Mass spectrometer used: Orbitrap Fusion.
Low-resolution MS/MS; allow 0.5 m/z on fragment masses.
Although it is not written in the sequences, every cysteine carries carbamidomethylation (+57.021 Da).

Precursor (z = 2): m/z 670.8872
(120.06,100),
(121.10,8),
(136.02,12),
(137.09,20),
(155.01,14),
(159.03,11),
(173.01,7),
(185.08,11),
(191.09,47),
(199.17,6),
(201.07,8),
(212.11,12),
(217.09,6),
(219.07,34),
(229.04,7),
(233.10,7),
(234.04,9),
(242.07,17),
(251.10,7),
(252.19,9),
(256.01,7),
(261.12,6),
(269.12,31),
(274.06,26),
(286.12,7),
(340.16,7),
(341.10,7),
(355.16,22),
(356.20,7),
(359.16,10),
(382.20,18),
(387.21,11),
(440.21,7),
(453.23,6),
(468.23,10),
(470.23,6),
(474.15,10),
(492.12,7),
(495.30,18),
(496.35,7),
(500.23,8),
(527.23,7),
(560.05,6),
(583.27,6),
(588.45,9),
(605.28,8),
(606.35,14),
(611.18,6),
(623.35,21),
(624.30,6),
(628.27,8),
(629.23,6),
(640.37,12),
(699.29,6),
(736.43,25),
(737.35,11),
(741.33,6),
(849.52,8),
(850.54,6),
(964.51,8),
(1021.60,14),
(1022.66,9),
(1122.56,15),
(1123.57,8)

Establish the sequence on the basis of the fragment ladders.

Precursor neutral mass is 1339.760 Da (m/z 670.8872, charge state 2+).

Stepping through the y ions from the C-terminus, beginning from water plus a proton (19.018):
y? 155.01: +135.99 = a stretch that the mass alone does not identify
y? 269.12: +114.11 = N
y? 382.20: +113.08 = L/I
y? 495.30: +113.10 = L/I
y? 623.35: +128.05 = K/Q
y? 736.43: +113.08 = L/I
y? 849.52: +113.09 = L/I
y? 964.51: +114.99 = D
y? 1021.60: +57.09 = G
y? 1122.56: +100.96 = T
MH+ minus the last y ion: 218.21 = maybe A + F, or A + M(+15.99), or M + S; order not shown

b-ion series, N-terminus onward, starting at 1.007 (a proton):
b2 219.07: +218.06 = maybe A + F, or A + M(+15.99), or M + S; order not shown
b? 492.12: +273.05 = maybe C(+57.02) + L/I, or S + W; order not shown
b? 605.28: +113.16 = L/I

These singly charged ions give only part of the sequence: <218.06>TGDLL(K/Q)LLN<135.99>. Mass does not tell L from I, so L stands for either.

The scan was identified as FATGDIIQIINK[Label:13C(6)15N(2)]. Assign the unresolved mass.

The gap of 218.06 is FA, calculated 218.106.
The gap of 135.99 is K[Label:13C(6)15N(2)], calculated 136.109.
Whole peptide: calculated 1339.759 Da, measured 1339.760.

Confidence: almost certain
Assigned peaks: a2 at 191.09, b2 at 219.07, y2 at 269.12, y6 at 736.43, y5 at 623.35, y1-H2O at 137.09, y4 at 495.30, y3 at 382.20, y10 at 1122.56, y9 at 1021.60, y1 at 155.01, y5-NH3 at 606.35, y6 isotope at 737.35, b5-H2O at 474.15, b4-H2O at 359.16, y11-H2O++ at 588.45, y2-NH3 at 252.19, y9 isotope at 1022.66, b6 at 605.28, y8 at 964.51, b2-H2O at 201.07, y7 at 849.52, y10 isotope at 1123.57, y2-H2O at 251.10, b5 at 492.12, y4 isotope at 496.35, y5 isotope at 624.30